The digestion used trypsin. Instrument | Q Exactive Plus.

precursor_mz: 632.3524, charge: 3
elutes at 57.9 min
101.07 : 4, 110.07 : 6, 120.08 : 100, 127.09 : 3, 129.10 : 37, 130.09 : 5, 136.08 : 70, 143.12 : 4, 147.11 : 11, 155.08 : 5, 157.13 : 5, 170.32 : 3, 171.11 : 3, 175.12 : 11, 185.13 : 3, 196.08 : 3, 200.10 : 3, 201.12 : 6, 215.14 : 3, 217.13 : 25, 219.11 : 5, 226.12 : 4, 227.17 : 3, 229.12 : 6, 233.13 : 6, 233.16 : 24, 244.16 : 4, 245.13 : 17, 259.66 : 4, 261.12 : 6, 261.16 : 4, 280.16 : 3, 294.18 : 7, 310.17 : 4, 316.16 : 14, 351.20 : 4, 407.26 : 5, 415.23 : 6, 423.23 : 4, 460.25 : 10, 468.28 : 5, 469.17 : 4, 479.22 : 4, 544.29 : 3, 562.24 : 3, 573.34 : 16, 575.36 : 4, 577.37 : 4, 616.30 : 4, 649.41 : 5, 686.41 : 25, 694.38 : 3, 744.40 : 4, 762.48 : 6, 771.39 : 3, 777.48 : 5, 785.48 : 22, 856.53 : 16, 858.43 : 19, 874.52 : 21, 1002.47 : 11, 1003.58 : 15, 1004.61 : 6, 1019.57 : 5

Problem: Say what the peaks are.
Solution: y1+ +K 147.11; y2+ +F 294.18; y3+ +I 407.26; y5+ +AV 577.37; y7+ +SI 777.48; y8+ +P 874.52; b5+ 544.29; b6++ +S 316.16; b7+ +L 744.40; b8+ +N 858.43; y1-H2O+ 129.10; y1-NH3+ 130.09; y8-H2O+ 856.53; y9-H2O+ 1019.57; b2-NH3+ 226.12; int PG-CO 127.09; int AV-CO 143.12; int PG 155.08; int IA-CO 157.13; int AV 171.11; int IA 185.13; int SL 201.12; int YP-CO 233.13; int IF-CO 233.16; int YP 261.12; int IF 261.16; int PSIAV 468.28; int PGFSLN 616.30; F immonium 120.08; Y immonium 136.08

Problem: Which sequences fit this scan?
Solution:
  KNPGFSLNYPSIAVIFK 0.99

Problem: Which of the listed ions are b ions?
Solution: b5, b6, b7 and b8.